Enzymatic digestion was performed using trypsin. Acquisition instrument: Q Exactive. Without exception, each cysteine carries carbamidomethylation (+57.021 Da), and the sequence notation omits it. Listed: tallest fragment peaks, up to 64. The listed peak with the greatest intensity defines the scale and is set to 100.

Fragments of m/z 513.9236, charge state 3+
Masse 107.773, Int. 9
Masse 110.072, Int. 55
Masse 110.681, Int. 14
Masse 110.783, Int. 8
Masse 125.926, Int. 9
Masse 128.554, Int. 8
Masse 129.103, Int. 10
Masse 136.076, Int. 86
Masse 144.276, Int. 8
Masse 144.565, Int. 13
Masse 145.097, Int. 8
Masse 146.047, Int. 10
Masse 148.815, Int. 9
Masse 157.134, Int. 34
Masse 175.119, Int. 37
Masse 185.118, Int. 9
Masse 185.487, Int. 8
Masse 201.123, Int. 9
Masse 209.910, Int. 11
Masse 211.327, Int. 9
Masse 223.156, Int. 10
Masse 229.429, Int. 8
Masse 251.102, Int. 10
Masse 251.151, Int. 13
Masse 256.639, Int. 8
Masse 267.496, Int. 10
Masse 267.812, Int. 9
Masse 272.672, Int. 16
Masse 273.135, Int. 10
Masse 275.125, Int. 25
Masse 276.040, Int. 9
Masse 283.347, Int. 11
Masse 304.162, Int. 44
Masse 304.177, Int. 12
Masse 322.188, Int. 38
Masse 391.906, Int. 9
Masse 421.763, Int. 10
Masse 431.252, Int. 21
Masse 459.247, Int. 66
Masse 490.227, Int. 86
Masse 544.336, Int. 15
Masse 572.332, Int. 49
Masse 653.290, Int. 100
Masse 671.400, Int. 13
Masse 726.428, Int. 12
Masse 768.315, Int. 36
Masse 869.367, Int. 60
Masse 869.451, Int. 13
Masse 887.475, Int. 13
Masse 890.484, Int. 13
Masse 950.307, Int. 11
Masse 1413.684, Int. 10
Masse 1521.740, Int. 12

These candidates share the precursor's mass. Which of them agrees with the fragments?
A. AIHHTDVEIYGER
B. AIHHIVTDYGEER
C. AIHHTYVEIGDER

B (AIHHIVTDYGEER). The counts of b and y ions that match are 4 for A, 11 for B and 4 for C.

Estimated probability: 99%
Annotation: y_1 at 175.119; y_2 at 304.162; y_4 at 490.227; y_5 at 653.290; y_6 at 768.315; y_7 at 869.367; b_3 at 322.188; b_4 at 459.247; b_5 at 572.332; b_6 at 671.400; b_8 at 887.475; b_3-H2O at 304.177; a_2 at 157.134; a_4 at 431.252; a_5 at 544.336; internal VT at 201.123; internal IH-CO at 223.156; internal IH at 251.151; internal HH at 275.125; imm H at 110.072; imm Y at 136.076